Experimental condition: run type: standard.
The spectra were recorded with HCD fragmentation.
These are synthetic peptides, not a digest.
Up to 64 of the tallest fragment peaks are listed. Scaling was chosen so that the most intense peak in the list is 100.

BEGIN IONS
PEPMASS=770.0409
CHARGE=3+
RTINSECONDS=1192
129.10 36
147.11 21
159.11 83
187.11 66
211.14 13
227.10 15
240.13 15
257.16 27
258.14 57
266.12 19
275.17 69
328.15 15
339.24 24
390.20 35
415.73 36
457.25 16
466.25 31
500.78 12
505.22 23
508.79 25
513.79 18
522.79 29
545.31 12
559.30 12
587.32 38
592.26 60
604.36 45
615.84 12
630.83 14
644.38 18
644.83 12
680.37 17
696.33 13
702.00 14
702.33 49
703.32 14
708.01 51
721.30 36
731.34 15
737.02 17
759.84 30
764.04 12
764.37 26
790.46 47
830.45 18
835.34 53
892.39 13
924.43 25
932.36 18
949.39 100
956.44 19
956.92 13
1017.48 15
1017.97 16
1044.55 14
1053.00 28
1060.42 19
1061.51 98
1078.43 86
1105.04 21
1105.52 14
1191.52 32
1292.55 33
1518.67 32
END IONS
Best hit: VSPLKHQPETLENNESDDQK
Match confidence: 0.99
Modifications: none | Calculated mass: 2307.0979 Da | Mass error: +1.3 ppm | Measured neutral mass: 2307.101 Da
Ion assignments: {"129.10": "y1-H2O", "147.11": "y1", "159.11": "a2", "187.11": "b2", "211.14": "int PL", "227.10": "int PE", "257.16": "y2-H2O", "258.14": "y2-NH3", "266.12": "int HQ", "275.17": "y2", "328.15": "int PET", "339.24": "int PLK", "390.20": "y3", "505.22": "y4", "559.30": "b10++", "592.26": "y5", "604.36": "int PLKHQ", "615.84": "b11++", "680.37": "b12++", "708.01": "y18+++", "721.30": "y6", "737.02": "y19+++", "759.84": "y13++", "764.04": "parent-H2O+++", "764.37": "parent-NH3+++", "790.46": "b7", "835.34": "y7", "892.39": "y15++", "932.36": "y8-NH3", "949.39": "y8", "956.44": "y16++", "1017.48": "b18++", "1053.00": "y18-NH3++", "1060.42": "y9-H2O", "1061.51": "y18++", "1078.43": "y9", "1191.52": "y10", "1292.55": "y11", "1518.67": "y13"}